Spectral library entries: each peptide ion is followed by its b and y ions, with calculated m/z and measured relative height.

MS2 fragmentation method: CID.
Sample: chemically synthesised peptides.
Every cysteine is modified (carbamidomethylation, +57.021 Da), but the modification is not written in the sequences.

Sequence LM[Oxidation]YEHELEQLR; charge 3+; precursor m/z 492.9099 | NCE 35
175.119 10 y1
261.127 50 b2
288.203 20 y2
345.649 60 b5^2
410.171 100 b6^2
416.262 70 y3
424.190 10 b3
462.749 110 y7^2
466.713 40 b7^2
527.270 40 y8^2
531.234 30 b8^2
545.304 110 y4
595.263 10 b9^2
608.801 999 y9^2
658.388 90 y5
682.319 370 y10^2
690.292 30 b5
787.431 50 y6
819.334 20 b6

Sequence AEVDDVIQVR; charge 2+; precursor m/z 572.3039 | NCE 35
175.119 110 y1
201.087 340 b2
274.187 270 y2
300.155 190 b3
402.246 759 y3
415.182 140 b4
472.264 410 y8^2
515.330 999 y4
530.209 160 b5
536.785 40 y9^2
614.398 200 y5
629.278 549 b6
729.425 310 y6
742.362 470 b7
844.452 779 y7
870.420 250 b8
943.521 789 y8
969.489 300 b9

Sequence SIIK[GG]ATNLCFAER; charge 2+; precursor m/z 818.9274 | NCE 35
304.162 50 y2
314.207 110 b3
375.199 120 y3
505.740 10 y8^2
522.267 210 y4
556.345 170 b4
558.298 10 b9^2
627.382 140 b5
631.832 20 b10^2
662.327 629 y10^2
667.350 20 b11^2
682.298 500 y5
718.869 999 y11^2
728.430 110 b6
775.411 60 y12^2
795.382 280 y6
842.473 60 b7
909.425 320 y7
955.557 160 b8
1010.472 649 y8
1081.510 929 y9
1115.588 70 b9
1262.656 80 b10
1323.647 110 y10
1333.693 50 b11
1436.731 20 y11
1462.736 90 b12

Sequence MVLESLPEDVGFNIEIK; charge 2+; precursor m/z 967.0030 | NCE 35
344.200 10 b3
389.239 20 y3
473.243 20 b4
560.275 30 b5
616.366 30 y5
630.827 10 y11^2
673.359 120 b6
763.435 30 y6
820.456 160 y7
851.949 40 y15^2
919.525 40 y8
1014.481 10 b9
1034.552 30 y9
1113.550 40 b10
1163.594 20 y10
1260.647 999 y11
1317.640 10 b12
1373.731 60 y12
1460.763 70 y13
1544.766 30 b14
1589.806 10 y14
1786.893 10 b16